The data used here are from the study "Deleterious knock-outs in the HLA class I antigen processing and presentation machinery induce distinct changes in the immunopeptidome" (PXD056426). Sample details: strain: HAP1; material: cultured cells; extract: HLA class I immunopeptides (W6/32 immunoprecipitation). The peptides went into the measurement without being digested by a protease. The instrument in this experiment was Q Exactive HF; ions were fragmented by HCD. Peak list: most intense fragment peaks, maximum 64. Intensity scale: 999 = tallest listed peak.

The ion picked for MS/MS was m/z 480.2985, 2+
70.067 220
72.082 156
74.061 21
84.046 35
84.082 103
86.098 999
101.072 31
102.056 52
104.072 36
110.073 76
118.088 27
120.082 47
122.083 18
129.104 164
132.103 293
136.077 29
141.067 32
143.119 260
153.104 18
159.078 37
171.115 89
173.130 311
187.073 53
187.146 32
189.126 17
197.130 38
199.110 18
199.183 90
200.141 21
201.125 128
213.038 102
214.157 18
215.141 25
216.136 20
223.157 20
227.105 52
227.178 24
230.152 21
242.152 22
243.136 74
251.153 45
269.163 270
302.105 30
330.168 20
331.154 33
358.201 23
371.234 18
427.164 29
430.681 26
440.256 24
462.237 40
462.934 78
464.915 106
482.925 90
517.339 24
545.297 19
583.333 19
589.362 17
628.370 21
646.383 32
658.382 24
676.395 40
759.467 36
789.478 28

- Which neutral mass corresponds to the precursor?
  958.582 Da [(m/z − 1.00728) × 2].

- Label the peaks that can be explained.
  y1 +L 132.103 | y2 +G 189.126 | y5 +KSL 517.339 | y6 +E 646.383 | y7 +L 759.467 | b2 +SL 201.125 | b6 658.382 | y2-H2O 171.115 | y4-H2O 371.234 | y6-H2O 628.370 | a2 173.130 | immonium E-H2O 84.046 | immonium K-NH3 84.082 | immonium L/I 86.098 | immonium E 102.056

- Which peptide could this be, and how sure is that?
  SLLEKSLGL
Reliability: probable
Lower-ranked matches: none close

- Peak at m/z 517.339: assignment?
  m/z 517.339: y5, the last 5 residues (KSLGL), charge 1+.

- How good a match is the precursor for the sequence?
  The theoretical value, m/z 480.2922, yields a relative error of +13.1 ppm.

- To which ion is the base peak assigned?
  That's immonium L/I at m/z 86.098, in other words the immonium ion of leucine or isoleucine.